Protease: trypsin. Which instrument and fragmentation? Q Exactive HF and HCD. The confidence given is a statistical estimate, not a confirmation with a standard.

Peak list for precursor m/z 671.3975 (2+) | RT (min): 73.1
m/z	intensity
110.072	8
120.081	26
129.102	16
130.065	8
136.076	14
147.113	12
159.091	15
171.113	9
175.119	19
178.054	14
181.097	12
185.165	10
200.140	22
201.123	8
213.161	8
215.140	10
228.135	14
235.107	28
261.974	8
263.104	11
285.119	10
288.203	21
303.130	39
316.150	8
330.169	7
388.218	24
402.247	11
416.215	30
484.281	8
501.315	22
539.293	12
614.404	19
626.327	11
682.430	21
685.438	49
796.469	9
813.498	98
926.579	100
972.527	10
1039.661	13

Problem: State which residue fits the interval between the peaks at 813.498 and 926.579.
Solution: Spacing 113.081 -> leucine or isoleucine (L/I), residue mass 113.084.

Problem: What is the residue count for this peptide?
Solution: 12 residues in total.

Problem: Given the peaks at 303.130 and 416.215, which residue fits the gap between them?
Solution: Gap 113.085: leucine or isoleucine (L/I), residue mass 113.084.

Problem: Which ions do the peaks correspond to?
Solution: 175.12: y1, 288.20: y2, 402.25: y3, 501.32: y4, 614.40: y5, 685.44: y6, 813.50: y7, 926.58: y8, 1039.66: y9, 303.13: b3, 416.22: b4, 796.47: y7-NH3, 285.12: b3-H2O, 388.22: a4, 185.17: internal IV-CO, 200.14: internal NI-CO, 213.16: internal IV, 228.14: internal NI

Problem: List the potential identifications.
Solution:
1. TSNIIQAIVNLR: 0.99

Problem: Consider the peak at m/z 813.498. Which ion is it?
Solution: That peak, m/z 813.498, is y7: the last 7 residues (QAIVNLR), charge 1+.

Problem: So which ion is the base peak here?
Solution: The peak at m/z 926.579 belongs to y8, i.e. the last 8 residues (IQAIVNLR), charge 1+.

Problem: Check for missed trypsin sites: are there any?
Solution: Count: 0.